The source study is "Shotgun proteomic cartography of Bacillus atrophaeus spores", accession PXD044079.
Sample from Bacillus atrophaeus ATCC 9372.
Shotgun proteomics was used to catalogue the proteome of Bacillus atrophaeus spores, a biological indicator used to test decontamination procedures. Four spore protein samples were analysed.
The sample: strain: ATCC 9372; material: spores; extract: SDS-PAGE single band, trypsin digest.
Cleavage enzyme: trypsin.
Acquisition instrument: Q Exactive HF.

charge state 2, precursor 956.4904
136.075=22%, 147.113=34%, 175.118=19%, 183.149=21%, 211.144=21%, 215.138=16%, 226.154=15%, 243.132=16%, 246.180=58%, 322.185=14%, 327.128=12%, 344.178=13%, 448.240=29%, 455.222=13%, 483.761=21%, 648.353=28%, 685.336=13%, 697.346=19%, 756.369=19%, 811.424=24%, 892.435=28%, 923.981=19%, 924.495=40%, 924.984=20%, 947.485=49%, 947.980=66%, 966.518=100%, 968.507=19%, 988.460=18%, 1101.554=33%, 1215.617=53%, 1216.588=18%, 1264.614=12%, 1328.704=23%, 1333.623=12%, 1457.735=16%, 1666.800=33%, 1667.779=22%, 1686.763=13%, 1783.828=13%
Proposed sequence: KPNDELGSFIYSLSDVK
How sure: very high, 99%
Modifications: none
Chemical formula: C86H134N20O29
Monoisotopic mass: 1910.9626 Da
Precursor mass error: +1.9 ppm
Share of listed intensity explained: 67%
Source protein: Catabolic enzyme (BATR1942_02990, A0ABM5LUX2)
Location: 66-82
Organism: Bacillus atrophaeus
Precursor neutral mass: 1910.966 Da
Residues whose order the peaks leave open: N3-D4, G7-F9, S12-L13, S14-D15
Matched peaks: {"947.980": "precursor-NH3^2+", "246.180": "y2", "1215.617": "y11", "947.485": "precursor-H2O^2+", "924.495": "y8", "147.113": "y1", "1666.800": "b15", "1101.554": "b10", "448.240": "y4", "892.435": "y16^2+", "648.353": "y6", "811.424": "y7", "1328.704": "y12", "136.075": "imm. Y", "697.346": "b6", "988.460": "b9", "243.132": "internal EL", "215.138": "internal EL-CO", "1457.735": "y13", "226.154": "b2", "322.185": "b3-H2O", "344.178": "y3-NH3", "455.222": "b4", "327.128": "internal PND", "1264.614": "b11", "1333.623": "b12-H2O"}